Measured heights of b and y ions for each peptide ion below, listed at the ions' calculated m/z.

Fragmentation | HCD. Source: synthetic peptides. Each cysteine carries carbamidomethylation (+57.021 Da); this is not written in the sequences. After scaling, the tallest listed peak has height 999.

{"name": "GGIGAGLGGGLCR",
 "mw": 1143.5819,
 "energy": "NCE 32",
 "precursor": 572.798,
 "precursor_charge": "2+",
 "msms": {"115.050": [7, "b2"], "175.119": [66, "y1"], "228.134": [82, "b3"], "285.156": [102, "b4"], "310.153": [4, "y6++"], "335.150": [39, "y2"], "356.193": [64, "b5"], "366.695": [17, "y7++"], "395.205": [73, "y8++"], "413.214": [58, "b6"], "430.724": [10, "y9++"], "448.234": [21, "y3"], "459.235": [16, "y10++"], "505.255": [55, "y4"], "515.777": [20, "y11++"], "526.298": [19, "b7"], "544.287": [4, "y12++"], "562.277": [191, "y5"], "583.320": [6, "b8"], "619.298": [999, "y6"], "697.363": [3, "b10"], "732.382": [200, "y7"], "789.404": [730, "y8"], "860.441": [209, "y9"], "917.462": [445, "y10"], "1030.546": [5, "y11"]}}

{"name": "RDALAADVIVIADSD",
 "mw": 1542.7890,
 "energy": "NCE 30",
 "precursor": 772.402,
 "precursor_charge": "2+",
 "msms": {"134.045": [84, "y1"], "221.077": [465, "y2"], "336.104": [132, "y3"], "357.182": [50, "b7++"], "406.717": [448, "b8++"], "407.141": [178, "y4"], "463.259": [726, "b9++"], "512.793": [513, "b10++"], "520.225": [182, "y5"], "527.294": [62, "b5"], "569.335": [64, "b11++"], "619.293": [58, "y6"], "713.358": [396, "b7"], "812.426": [776, "b8"], "925.510": [886, "b9"], "1024.579": [999, "b10"], "1137.663": [270, "b11"], "1208.700": [127, "b12"], "1323.727": [93, "b13"]}}

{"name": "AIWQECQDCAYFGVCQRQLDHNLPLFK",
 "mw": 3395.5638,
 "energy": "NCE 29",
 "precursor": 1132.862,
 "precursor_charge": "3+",
 "msms": {"147.113": [138, "y1"], "294.181": [278, "y2"], "371.208": [283, "b3"], "499.266": [246, "b4"], "504.318": [904, "y4"], "628.309": [365, "b5"], "834.936": [442, "y13++"], "868.504": [488, "y7"], "912.981": [693, "y15++"], "986.515": [526, "y16++"], "1068.046": [655, "y17++"], "1103.565": [219, "y18++"], "1183.580": [691, "y19++"], "1241.094": [468, "y20++"], "1305.123": [423, "y21++"], "1385.138": [807, "y22++"], "1449.660": [999, "y23++"], "1513.689": [391, "y24++"], "1606.729": [189, "y25++"]}}

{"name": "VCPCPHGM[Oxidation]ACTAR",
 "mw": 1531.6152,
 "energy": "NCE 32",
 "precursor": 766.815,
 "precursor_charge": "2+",
 "msms": {"260.106": [469, "b2"], "460.197": [261, "y8++"], "508.724": [648, "y9++"], "637.265": [999, "y11++"], "717.281": [359, "y12++"], "782.328": [307, "y7"], "1016.440": [480, "y9"], "1176.471": [170, "y10"], "1273.523": [664, "y11"]}}

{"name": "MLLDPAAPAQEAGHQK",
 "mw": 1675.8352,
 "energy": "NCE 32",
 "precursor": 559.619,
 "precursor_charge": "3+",
 "msms": {"147.113": [19, "y1"], "245.132": [379, "b2"], "275.171": [37, "y2"], "358.216": [44, "b3"], "412.230": [16, "y3"], "469.252": [89, "y4"], "473.243": [64, "b4"], "483.244": [375, "y9++"], "518.762": [217, "y10++"], "540.289": [86, "y5"], "554.281": [37, "y11++"], "602.807": [588, "y12++"], "641.333": [36, "b6"], "660.321": [96, "y13++"], "669.331": [99, "y6"], "712.370": [69, "b7"], "716.863": [15, "y14++"], "797.390": [65, "y7"], "868.427": [97, "y8"], "965.480": [999, "y9"], "1036.517": [153, "y10"], "1107.554": [63, "y11"], "1204.607": [60, "y12"]}}

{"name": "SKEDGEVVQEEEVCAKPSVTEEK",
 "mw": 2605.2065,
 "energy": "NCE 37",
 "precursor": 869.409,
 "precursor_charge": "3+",
 "msms": {"147.113": [178, "y1"], "203.103": [23, "y3++"], "216.134": [287, "b2"], "276.155": [197, "y2"], "345.177": [162, "b3"], "373.172": [48, "b7++"], "395.203": [22, "y7++"], "405.198": [73, "y3"], "459.251": [24, "y8++"], "460.204": [130, "b4"], "486.735": [12, "b9++"], "506.246": [241, "y4"], "517.225": [33, "b5"], "551.257": [40, "b10++"], "574.784": [59, "y10++"], "605.314": [60, "y5"], "624.319": [52, "y11++"], "646.268": [145, "b6"], "692.346": [67, "y6"], "745.336": [273, "b7"], "753.361": [29, "y13++"], "789.399": [999, "y7"], "817.883": [26, "y14++"], "844.405": [184, "b8"], "881.912": [26, "y15++"], "917.494": [181, "y8"], "931.446": [18, "y16++"], "972.463": [73, "b9"], "980.980": [15, "y17++"], "988.531": [125, "y9"], "1101.506": [63, "b10"], "1101.515": [63, "b20++"], "1131.526": [36, "y20++"], "1148.562": [241, "y10"], "1230.548": [54, "b11"], "1230.558": [54, "b22++"], "1247.630": [97, "y11"], "1359.591": [63, "b12"], "1376.673": [52, "y12"], "1458.659": [18, "b13"], "1505.715": [51, "y13"], "1634.758": [34, "y14"], "1861.885": [19, "y16"]}}

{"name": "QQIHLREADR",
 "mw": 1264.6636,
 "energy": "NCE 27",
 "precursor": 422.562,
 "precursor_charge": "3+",
 "msms": {"175.119": [198, "y1"], "181.095": [2, "y3++"], "257.124": [39, "b2"], "290.146": [10, "y2"], "323.667": [134, "y5++"], "361.183": [37, "y3"], "370.208": [4, "b3"], "380.209": [533, "y6++"], "448.738": [999, "y7++"], "488.770": [4, "b8++"], "505.281": [769, "y8++"], "546.283": [41, "b9++"], "569.310": [160, "y9++"], "646.327": [14, "y5"]}}

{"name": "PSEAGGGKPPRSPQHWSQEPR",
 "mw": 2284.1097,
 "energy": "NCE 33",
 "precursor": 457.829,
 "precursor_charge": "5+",
 "msms": {"175.119": [191, "y1"], "185.092": [183, "b2"], "272.172": [999, "y2"], "314.135": [165, "b3"], "385.172": [104, "b4"], "401.214": [170, "y3"], "401.696": [30, "y6++"], "449.565": [42, "b14+++"], "470.225": [108, "y7++"], "495.252": [89, "b15+++"], "502.252": [69, "y12+++"], "517.773": [37, "b11++"], "529.273": [348, "y4"], "534.603": [459, "y13+++"], "577.301": [54, "y14+++"], "596.308": [34, "y15+++"], "615.315": [113, "y16+++"], "616.305": [725, "y5"], "626.297": [51, "y10++"], "628.975": [51, "b18+++"], "634.322": [147, "y17+++"], "658.001": [286, "y18+++"], "673.844": [204, "b14++"], "684.331": [52, "b8"], "704.340": [32, "b20+++"], "704.347": [32, "y11++"], "742.374": [46, "b15++"], "752.874": [162, "y12++"], "801.400": [589, "y13++"], "802.384": [461, "y6"], "939.443": [35, "y7"]}}

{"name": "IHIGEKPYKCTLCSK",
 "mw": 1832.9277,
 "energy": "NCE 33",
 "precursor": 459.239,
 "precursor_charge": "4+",
 "msms": {"147.113": [125, "y1"], "234.145": [156, "y2"], "251.150": [999, "b2"], "254.133": [13, "y4++"], "364.234": [203, "b3"], "384.673": [31, "y6++"], "386.188": [219, "y9+++"], "394.175": [448, "y3"], "409.550": [10, "b10+++"], "421.256": [58, "b4"], "428.886": [21, "y10+++"], "443.232": [9, "b11+++"], "448.720": [112, "y7++"], "490.908": [47, "y12+++"], "507.260": [229, "y4"], "528.602": [103, "y13+++"], "530.252": [130, "y8++"], "533.806": [11, "b9++"], "550.298": [103, "b5"], "574.289": [373, "y14+++"], "578.778": [547, "y9++"], "608.307": [227, "y5"], "642.826": [124, "y10++"], "664.345": [34, "b11++"], "678.393": [21, "b6"], "707.347": [27, "y11++"], "735.858": [326, "y12++"], "768.338": [306, "y6"], "792.400": [71, "y13++"], "896.433": [168, "y7"], "1059.496": [79, "y8"], "1156.549": [118, "y9"]}}

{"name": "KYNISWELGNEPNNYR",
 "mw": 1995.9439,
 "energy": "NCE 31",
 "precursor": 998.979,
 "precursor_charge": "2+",
 "msms": {"175.119": [156, "y1"], "292.166": [104, "b2"], "338.182": [92, "y2"], "406.208": [158, "b3"], "452.225": [69, "y3"], "519.293": [182, "b4"], "566.268": [28, "y4"], "603.301": [41, "b10++"], "606.325": [106, "b5"], "663.321": [850, "y5"], "696.321": [21, "y11++"], "792.363": [198, "y6"], "906.406": [135, "y7"], "921.446": [123, "b7"], "934.932": [20, "y15++"], "963.428": [753, "y8"], "1034.531": [71, "b8"], "1076.512": [608, "y9"], "1091.552": [25, "b9"], "1205.555": [629, "y10"], "1334.638": [37, "b11"], "1391.634": [482, "y11"], "1478.666": [999, "y12"], "1591.750": [144, "y13"], "1705.793": [213, "y14"], "1868.856": [116, "y15"]}}

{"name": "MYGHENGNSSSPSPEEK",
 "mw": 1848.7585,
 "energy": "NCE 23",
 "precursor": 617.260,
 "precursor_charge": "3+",
 "msms": {"147.113": [22, "y1"], "276.155": [32, "y2"], "295.111": [28, "b2"], "343.671": [414, "y6++"], "387.187": [165, "y7++"], "430.703": [30, "y8++"], "452.174": [90, "b8++"], "474.219": [27, "y9++"], "495.690": [187, "b9++"], "502.251": [88, "y4"], "539.206": [90, "b10++"], "582.722": [135, "b11++"], "589.283": [57, "y5"], "616.773": [516, "y12++"], "674.765": [12, "b13++"], "686.336": [999, "y6"], "732.277": [13, "b6"], "773.368": [414, "y7"], "778.335": [78, "y15++"], "787.812": [11, "b15++"], "789.298": [32, "b7"], "859.866": [86, "y16++"], "860.400": [252, "y8"], "903.341": [99, "b8"], "947.432": [86, "y9"], "990.373": [69, "b9"], "1077.405": [47, "b10"], "1164.438": [87, "b11"]}}

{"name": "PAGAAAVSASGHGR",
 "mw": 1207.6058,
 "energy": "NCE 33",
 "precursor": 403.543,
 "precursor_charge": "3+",
 "msms": {"169.097": [167, "b2"], "175.119": [180, "y1"], "185.103": [48, "y3++"], "213.614": [43, "y4++"], "226.119": [179, "b3"], "232.140": [95, "y2"], "257.130": [134, "y5++"], "297.156": [268, "b4"], "336.165": [112, "y7++"], "368.193": [314, "b5"], "369.199": [138, "y3"], "426.221": [260, "y4"], "439.230": [561, "b6"], "513.253": [629, "y5"], "538.298": [74, "b7"], "584.290": [405, "y6"], "671.322": [999, "y7"], "770.390": [213, "y8"], "841.427": [133, "y9"]}}